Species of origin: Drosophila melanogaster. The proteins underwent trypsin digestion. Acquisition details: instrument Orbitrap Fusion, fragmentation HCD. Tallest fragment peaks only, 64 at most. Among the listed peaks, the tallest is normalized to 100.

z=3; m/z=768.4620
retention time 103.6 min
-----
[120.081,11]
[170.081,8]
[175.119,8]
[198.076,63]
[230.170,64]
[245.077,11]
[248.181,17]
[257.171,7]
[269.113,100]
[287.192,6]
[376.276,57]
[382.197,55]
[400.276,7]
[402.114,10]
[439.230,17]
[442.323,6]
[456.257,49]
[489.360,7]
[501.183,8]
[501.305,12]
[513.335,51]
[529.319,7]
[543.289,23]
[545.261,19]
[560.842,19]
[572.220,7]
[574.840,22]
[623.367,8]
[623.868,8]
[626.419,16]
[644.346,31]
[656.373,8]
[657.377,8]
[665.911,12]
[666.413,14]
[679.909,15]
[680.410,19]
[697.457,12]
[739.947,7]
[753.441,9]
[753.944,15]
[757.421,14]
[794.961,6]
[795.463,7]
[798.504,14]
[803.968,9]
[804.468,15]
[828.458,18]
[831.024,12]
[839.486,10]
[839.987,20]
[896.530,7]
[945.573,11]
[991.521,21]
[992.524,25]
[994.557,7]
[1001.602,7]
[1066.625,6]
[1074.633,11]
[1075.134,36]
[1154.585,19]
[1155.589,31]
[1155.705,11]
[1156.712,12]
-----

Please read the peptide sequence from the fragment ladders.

Charge 3+ and m/z 768.4620 put the neutral mass of the precursor at 2302.364 Da.

y fragments, read from the C-terminus, starting with one water and one proton (19.018):
y1 376.276: +357.258 = K(+229.16)
y2 513.335: +137.059 = H
y3 626.419: +113.084 = L/I
y4 697.457: +71.038 = A
y5 798.504: +101.047 = T
y6 945.573: +147.069 = F
y8 1155.705: +210.132 = maybe L/I + P; order not shown
The last y ion falls 1147.67 short of MH+, which corresponds to an unassigned stretch

b ladder from the N-terminus, baseline proton = 1.007:
b1 287.192: +286.185 = G with the terminal +229.16
b2 400.276: +113.084 = L/I
b3 529.319: +129.043 = E
b4 644.346: +115.027 = D
b5 1001.602: +357.256 = K(+229.16)

From b 1001.602, y 1155.705 and the neutral mass: 147.07 = F

From these steps alone: [TMT6plex]-GLEDK[TMT6plex]F<gap 210.132>FTALHK[TMT6plex]. L is written for L/I.

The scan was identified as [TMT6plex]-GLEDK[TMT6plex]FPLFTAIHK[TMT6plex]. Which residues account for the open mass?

Gap 210.132 -> PL (210.137)
Peptide mass: 2302.366 Da (calculated).

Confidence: 0.99
Peak identities: {"y1": 376.28, "y2": 513.34, "y2^2+": 257.17, "y3": 626.42, "y4": 697.46, "y5": 798.50, "y6": 945.57, "y8": 1155.71, "b1": 287.19, "b2": 400.28, "b3": 529.32, "b4": 644.35, "b5": 1001.60, "b5^2+": 501.31, "b6^2+": 574.84, "b7^2+": 623.37, "b8^2+": 679.91, "b9^2+": 753.44, "b10^2+": 803.97, "b11^2+": 839.49, "b10-H2O^2+": 794.96, "imm. F": 120.08, "tag ion": 230.17, "b7^2+ 13C": 623.87, "b8^2+ 13C": 680.41, "b9^2+ 13C": 753.94, "b10-H2O^2+ 13C": 795.46, "b10^2+ 13C": 804.47, "y8 13C": 1156.71}